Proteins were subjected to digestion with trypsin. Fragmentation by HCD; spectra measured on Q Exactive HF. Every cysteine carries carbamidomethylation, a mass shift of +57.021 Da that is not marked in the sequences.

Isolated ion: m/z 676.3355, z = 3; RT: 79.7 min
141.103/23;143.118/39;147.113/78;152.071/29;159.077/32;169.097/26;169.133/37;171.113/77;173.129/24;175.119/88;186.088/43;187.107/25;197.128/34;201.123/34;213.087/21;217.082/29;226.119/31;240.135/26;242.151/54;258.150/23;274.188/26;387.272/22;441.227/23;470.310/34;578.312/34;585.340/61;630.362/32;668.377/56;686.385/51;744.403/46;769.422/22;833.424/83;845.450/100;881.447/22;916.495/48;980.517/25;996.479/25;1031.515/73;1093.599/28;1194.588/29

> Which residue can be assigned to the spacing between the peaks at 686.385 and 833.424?
Spacing 147.039 -> methionine (M) with oxidation, residue mass 147.035.

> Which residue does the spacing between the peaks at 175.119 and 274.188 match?
Taking the difference yields 99.069, in agreement with valine (V), residue mass 99.068.

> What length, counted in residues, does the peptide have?
Residue count: 17.

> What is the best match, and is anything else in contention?
TRIVDTM[Oxidation]YN[Deamidated]ATNNELVR - firm

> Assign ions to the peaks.
y1 at 175.119, internal-DT at 217.082, y2 at 274.188, y3 at 387.272, b4 at 470.310, b5 at 585.340, y5 at 630.362, b6-H2O at 668.377, b6 at 686.385, y6 at 744.403, b7-CH4SO at 769.422, b7 at 833.424, y7 at 845.450, y8 at 916.495, b8 at 996.479, y9 at 1031.515, y10 at 1194.588

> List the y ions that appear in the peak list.
y1, y2, y3, y5, y6, y7, y8, y9 and y10.